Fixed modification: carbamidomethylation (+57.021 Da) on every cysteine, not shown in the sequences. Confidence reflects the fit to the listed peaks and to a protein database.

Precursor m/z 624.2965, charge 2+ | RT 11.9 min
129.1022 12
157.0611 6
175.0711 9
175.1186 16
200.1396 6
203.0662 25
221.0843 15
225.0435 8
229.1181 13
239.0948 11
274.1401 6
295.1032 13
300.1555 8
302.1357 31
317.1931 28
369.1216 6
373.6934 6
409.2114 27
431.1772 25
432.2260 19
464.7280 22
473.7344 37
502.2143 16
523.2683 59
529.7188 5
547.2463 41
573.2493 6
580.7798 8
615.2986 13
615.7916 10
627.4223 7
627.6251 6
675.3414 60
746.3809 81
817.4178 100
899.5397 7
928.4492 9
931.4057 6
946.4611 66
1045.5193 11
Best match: SDVQ[+0.9840]AAKDDAAR (99%)
Mods: deamidation on Q4 | Elemental formula: C49H82N16O22 | Calculated mass: 1246.5790 Da | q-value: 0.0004 | Stretches of unproven order: none
Peak annotations: y8 817.4178, y7 746.3809, y9 946.4611, y6 675.3414, y10^2 523.2683, y5 547.2463, y9^2 473.7344, b3 302.1357, y3 317.1931, y8^2 409.2114, b2 203.0662, b4 431.1772, y9-H2O^2 464.7280, y4 432.2260, b5 502.2143, y1 175.1186, VQ[+0.9840] internal 229.1181, parent-H2O^2 615.2986, y10 1045.5193, parent-NH3^2 615.7916, y9-H2O 928.4492, a2 175.0711, VQ[+0.9840]A internal 300.1555, y11^2 580.7798, a3 274.1401, y7^2 373.6934, b9 931.4057, b6 573.2493, AK internal 200.1396

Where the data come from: Peptides were generated by digestion with trypsin. Acquired on LTQ Orbitrap Elite with HCD.